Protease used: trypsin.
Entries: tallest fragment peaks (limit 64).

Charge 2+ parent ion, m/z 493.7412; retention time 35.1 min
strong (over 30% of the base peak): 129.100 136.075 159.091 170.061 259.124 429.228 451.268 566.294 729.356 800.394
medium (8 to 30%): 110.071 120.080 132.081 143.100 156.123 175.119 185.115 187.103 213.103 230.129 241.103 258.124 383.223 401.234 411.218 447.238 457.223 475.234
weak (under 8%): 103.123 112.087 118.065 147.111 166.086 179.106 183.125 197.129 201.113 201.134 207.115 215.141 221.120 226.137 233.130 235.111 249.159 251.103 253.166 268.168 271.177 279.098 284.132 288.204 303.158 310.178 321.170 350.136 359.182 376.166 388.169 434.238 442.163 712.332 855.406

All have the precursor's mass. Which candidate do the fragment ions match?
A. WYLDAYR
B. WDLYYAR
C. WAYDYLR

Answer: C

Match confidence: 0.99
Labelled peaks:
- 112.087: immonium R-NH3
- 136.075: immonium Y
- 159.091: immonium W
- 175.119: y1
- 230.129: a2
- 251.103: internal YD-CO
- 258.124: b2
- 271.177: y2-NH3
- 279.098: internal YD
- 288.204: y2
- 350.136: internal AYD
- 434.238: y3-NH3
- 442.163: internal YDY
- 451.268: y3
- 566.294: y4
- 712.332: y5-NH3
- 729.356: y5
- 800.394: y6